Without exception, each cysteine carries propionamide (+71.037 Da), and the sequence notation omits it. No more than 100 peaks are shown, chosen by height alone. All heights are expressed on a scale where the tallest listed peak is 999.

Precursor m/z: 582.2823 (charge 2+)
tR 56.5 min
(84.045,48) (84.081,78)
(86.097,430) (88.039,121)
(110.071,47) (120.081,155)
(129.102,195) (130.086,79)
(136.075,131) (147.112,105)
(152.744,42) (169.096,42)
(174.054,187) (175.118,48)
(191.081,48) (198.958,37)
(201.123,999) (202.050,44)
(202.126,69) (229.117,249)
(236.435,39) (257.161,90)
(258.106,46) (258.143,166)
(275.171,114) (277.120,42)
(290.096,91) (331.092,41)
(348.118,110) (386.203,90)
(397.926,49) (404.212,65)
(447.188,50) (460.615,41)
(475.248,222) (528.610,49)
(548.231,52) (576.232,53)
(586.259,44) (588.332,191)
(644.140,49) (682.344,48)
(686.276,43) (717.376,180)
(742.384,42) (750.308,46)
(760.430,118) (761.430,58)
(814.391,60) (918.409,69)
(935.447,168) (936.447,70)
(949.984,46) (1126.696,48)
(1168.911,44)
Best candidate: DLW[Dioxidation]ELAEQK (prob. 90%)
PTMs: dioxidation on W3
Formula: C51H78N12O19
Mass error: -0.5 ppm
Matched intensity: 70%
Backbone bonds with an ion: 7 of 8
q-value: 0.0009
Protein match: Biliverdin reductase A (BLVRA, A0AAA9T1Q1)
Neutral mass: 1162.550 Da
Peak labels: y1 at 147.11, y2 at 275.17, y3 at 404.21, y4 at 475.25, y5 at 588.33, y6 at 717.38, y7 at 935.45, b2 at 229.12, b3 at 447.19, b4 at 576.23, y1-H2O at 129.10, y1-NH3 at 130.09, y2-H2O at 257.16, y2-NH3 at 258.14, y3-H2O at 386.20, y7-NH3 at 918.41, a1 at 88.04, a2 at 201.12, a4 at 548.23, int. EQ at 258.11, int. W[Dioxidation]E at 348.12, E-H2O immonium at 84.05, K-NH3 immonium at 84.08, L/I immonium at 86.10, a2 iso1 at 202.13, y7 iso1 at 936.45

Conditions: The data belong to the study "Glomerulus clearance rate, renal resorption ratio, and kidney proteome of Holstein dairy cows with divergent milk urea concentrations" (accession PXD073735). organism=Bos taurus. The study asks why Holstein dairy cows with high milk urea concentrations have lower renal clearance of urea, uric acid and creatinine. It compares renal clearance and the kidney cortex and medulla proteome of 9 high-milk-urea cows with 9 low-milk-urea cows kept on the same diet. Sample details: strain: German Holstein; material: kidney cortex and medulla; medium: total mixed ration, 15% crude protein. Proteins were subjected to digestion with trypsin. Data were collected on Q Exactive HF.